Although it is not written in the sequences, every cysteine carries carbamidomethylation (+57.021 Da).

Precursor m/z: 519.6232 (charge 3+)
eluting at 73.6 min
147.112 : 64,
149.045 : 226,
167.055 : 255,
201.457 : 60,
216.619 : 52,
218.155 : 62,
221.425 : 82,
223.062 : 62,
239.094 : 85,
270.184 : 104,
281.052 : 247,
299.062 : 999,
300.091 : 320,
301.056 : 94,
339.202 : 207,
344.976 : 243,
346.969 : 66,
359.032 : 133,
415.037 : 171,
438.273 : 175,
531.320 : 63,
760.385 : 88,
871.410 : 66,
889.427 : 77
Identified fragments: y1 147.112; y5 531.320; y8 760.385; y9 889.427; b3 270.184; y9-H2O 871.410
Sequence: IGVISVVEGGDEALAK
Assignment confidence: probable
Mods: none; Calculated monoisotopic mass: 1555.8457 Da; Precursor mass error: +1.3 ppm; Share of listed intensity explained: 12%; Bond coverage: 5 of 15; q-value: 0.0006; Protein match: Elongation factor Ts (tsf, Q04HW4); Taxon: Streptococcus pneumoniae; Observed mass: 1555.848 Da

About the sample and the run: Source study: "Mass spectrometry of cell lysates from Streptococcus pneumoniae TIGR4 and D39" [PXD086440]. The study covers Streptococcus pneumoniae TIGR4 and Streptococcus pneumoniae D39. Recorded for this sample: strain: TIGR4; genotype: wild type; material: cell lysate; extract: size-exclusion fractions 4-5, >10 kDa, SDS-PAGE band. Proteins were digested with trypsin. Instrument of acquisition: Q Exactive HF.